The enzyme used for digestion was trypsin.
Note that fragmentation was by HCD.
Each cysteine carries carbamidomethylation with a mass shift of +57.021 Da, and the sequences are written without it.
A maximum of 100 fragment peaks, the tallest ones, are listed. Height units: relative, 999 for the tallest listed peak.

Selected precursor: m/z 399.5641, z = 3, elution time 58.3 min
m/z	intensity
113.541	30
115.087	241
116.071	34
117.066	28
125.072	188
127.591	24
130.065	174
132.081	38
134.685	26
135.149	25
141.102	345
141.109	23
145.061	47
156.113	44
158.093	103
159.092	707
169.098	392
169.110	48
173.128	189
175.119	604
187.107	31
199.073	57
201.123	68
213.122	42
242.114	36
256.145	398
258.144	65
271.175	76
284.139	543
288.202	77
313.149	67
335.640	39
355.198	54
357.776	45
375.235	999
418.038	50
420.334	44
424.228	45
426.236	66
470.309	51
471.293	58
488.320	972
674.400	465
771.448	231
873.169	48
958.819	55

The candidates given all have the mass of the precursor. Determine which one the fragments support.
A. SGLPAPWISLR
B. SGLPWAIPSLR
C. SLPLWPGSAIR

Answer: A (SGLPAPWISLR).

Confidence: 99%
Explained peaks: 175.119 -> y1, 288.202 -> y2, 375.235 -> y3, 488.320 -> y4, 674.400 -> y5, 771.448 -> y6, 145.061 -> b2, 258.144 -> b3, 355.198 -> b4, 426.236 -> b5, 158.093 -> y1-NH3, 271.175 -> y2-NH3, 470.309 -> y4-H2O, 471.293 -> y4-NH3, 117.066 -> a2, 141.102 -> internal-PA-CO, 169.098 -> internal-PA, 173.128 -> internal-IS-CO, 201.123 -> internal-IS, 256.145 -> internal-PW-CO, 284.139 -> internal-PW, 159.092 -> imm. W